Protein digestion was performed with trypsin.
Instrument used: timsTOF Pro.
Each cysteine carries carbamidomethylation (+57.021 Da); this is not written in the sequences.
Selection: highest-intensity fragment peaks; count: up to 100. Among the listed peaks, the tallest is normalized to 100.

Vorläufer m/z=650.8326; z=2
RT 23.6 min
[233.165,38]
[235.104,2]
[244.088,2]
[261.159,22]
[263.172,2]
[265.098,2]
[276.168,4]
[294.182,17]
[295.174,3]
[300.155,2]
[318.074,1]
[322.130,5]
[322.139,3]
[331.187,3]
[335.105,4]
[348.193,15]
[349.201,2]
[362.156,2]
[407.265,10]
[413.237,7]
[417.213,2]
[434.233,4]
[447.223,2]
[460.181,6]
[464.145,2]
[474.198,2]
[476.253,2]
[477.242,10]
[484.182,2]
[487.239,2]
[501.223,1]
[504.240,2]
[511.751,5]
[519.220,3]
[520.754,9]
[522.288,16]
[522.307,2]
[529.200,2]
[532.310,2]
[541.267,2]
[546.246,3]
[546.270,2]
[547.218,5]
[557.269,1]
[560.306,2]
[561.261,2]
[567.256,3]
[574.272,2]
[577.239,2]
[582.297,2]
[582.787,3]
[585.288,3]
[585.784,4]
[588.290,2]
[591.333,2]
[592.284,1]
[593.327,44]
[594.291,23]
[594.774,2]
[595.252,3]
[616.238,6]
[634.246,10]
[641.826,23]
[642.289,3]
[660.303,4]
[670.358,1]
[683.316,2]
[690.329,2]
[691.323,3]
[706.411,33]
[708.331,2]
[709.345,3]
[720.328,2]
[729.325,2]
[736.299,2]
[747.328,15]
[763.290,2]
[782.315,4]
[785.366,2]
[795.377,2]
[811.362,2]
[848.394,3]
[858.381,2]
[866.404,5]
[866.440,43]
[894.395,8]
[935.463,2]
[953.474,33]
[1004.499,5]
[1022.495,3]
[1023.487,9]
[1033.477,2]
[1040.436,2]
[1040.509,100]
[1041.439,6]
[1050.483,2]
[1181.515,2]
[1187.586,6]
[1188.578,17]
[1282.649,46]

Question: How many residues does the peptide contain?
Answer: Peptide length = 11 residues.

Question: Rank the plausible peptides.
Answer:
  LFSSCIADIFK: 99%

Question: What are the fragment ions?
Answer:
233.165,a2
261.159,b2
276.168,y2-H2O
294.182,y2
300.155,int. IAD
322.139,int. FSS
348.193,b3
407.265,y3
413.237,int. IADI
417.213,b4-H2O
447.223,int. ADIF
477.242,y8^2
511.751,y9-H2O^2
520.754,y9^2
522.288,y4
567.256,a5
577.239,b5-H2O
585.288,y10-H2O^2
585.784,y10-NH3^2
593.327,y5
594.291,y10^2
595.252,b5
641.826,precursor-H2O^2
690.329,b6-H2O
706.411,y6
708.331,b6
866.404,a8
866.440,y7
894.395,b8
935.463,y8-H2O
953.474,y8
1022.495,y9-H2O
1023.487,y9-NH3
1040.509,y9
1187.586,y10

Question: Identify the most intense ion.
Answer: The ion y9 accounts for m/z 1040.509: the last 9 residues (SSCIADIFK), charge 1+.